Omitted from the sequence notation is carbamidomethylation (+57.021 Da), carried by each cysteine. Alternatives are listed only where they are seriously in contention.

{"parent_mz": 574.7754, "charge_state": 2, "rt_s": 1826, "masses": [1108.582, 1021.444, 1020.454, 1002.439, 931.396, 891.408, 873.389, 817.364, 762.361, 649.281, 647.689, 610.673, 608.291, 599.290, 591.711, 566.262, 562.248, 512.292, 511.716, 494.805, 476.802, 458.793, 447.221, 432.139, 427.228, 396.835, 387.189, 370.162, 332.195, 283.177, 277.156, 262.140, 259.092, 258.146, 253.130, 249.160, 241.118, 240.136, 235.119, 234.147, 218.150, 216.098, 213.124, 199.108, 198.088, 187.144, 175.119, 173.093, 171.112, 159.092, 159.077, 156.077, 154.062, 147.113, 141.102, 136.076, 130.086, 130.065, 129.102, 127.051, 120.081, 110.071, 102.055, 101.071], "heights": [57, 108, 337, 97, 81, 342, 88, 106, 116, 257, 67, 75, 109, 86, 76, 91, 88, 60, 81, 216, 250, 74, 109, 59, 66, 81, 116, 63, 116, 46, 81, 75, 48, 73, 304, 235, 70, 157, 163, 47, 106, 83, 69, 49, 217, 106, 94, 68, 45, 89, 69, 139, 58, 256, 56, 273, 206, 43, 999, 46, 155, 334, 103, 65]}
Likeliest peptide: KEEISDDNAK (confidence 99%)
Mods: none
Elemental formula: C46H77N13O21
Precursor error: +0.5 ppm
Share of listed intensity explained: 48%
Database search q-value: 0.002
Protein match: Segment polarity protein dishevelled homolog DVL-3 (DVL3, Q92997)
Taxon: Homo sapiens
Cleavage: one end was not made by the enzyme
Residues whose order the peaks leave open: none
Matched peaks:
| m/z | ion |
|---|---|
| 129.102 | y1-H2O |
| 891.408 | y8 |
| 1020.454 | y9 |
| 649.281 | y6 |
| 147.113 | y1 |
| 130.086 | y1-NH3 |
| 240.136 | b2-H2O |
| 387.189 | b3 |
| 332.195 | y3 |
| 762.361 | y7 |
| 447.221 | y4 |
| 218.150 | y2 |
| 817.364 | b7 |
| 102.055 | Imm-E |
| 1002.439 | b9 |
| 566.262 | parent-NH3++ |
| 562.248 | y5 |
| 873.389 | y8-H2O |
| 931.396 | b8 |
| 258.146 | b2 |
| 241.118 | b2-NH3 |
| 370.162 | b3-NH3 |
| 432.139 | internal SDDN |

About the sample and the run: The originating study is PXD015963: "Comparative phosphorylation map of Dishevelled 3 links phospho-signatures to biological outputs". The sample comes from Homo sapiens. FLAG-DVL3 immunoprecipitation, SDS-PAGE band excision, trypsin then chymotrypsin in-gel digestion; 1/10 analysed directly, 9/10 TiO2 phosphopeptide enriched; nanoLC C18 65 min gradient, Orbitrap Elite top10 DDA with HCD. Recorded for this sample: strain: HEK293T; material: cells, anti-FLAG immunoprecipitate (DVL3 gel band); genotype: FLAG-DVL3 overexpression; treatment: TTBK2 co-expression; extract: TiO2 phosphopeptide enrichment. Peptides were generated by digestion with trypsin. The fragmentation method was HCD, and the measurements were made on LTQ Orbitrap Elite.